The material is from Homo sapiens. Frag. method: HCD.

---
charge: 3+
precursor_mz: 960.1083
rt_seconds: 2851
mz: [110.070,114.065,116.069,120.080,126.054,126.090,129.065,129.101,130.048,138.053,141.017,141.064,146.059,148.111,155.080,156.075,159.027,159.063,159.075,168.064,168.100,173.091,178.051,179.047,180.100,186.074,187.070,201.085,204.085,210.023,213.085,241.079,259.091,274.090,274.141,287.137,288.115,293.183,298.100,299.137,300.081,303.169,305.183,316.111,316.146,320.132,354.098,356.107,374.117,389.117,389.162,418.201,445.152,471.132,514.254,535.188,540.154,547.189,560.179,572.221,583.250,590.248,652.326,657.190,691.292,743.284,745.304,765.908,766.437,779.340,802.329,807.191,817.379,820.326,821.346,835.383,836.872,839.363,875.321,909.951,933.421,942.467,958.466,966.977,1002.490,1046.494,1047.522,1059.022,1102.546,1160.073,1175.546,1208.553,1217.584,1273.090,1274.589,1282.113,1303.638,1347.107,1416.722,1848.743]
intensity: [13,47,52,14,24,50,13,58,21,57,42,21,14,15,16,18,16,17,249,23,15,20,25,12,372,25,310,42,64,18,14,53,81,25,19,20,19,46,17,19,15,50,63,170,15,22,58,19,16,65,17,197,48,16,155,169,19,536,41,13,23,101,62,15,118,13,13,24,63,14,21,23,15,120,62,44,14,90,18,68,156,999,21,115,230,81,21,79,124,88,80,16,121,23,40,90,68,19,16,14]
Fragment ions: 418.20 -> y3+ +NRE, 590.25 -> y5+ +GD, 691.29 -> y6+ +T, 933.42 -> y8+ +LE, 1046.49 -> y9+ +L, 1175.55 -> y10+ +E, 1303.64 -> y11+ +K, 652.33 -> y11++, 1416.72 -> y12+ +L, 909.95 -> y16++, 966.98 -> y17++ +N, 1002.49 -> y18++ +A, 1059.02 -> y19++ +L, 1102.55 -> y20++ +S, 1217.58 -> y22++ +DD, 187.07 -> b2+ +DA, 316.11 -> b3+ +E, 445.15 -> b4+ +E, 560.18 -> b5+ +D, 875.32 -> b8+ +DSL, 130.05 -> y1-H2O+, 802.33 -> y7-H2O+, 958.47 -> y17-NH3++, 1273.09 -> y23-H2O++, 298.10 -> b3-H2O+, 657.19 -> b6-H2O+, 159.08 -> a2+, 288.12 -> a3+, 316.15 -> int(DSL), 356.11 -> int(EED-H2O), 374.12 -> int(EED)
Sequence: DAEEDDSLANSSDLLKELLETGDNRE, probability 99%
PTMs: none | Chemical formula: C116H188N32O53 | Calculated monoisotopic mass: 2877.2999 Da | Precursor error: +1.1 ppm | Bond coverage: 17 of 25 | Protein: Proenkephalin-A (PENK, P01210) | Location: 143-168 | Neutral mass: 2877.303 Da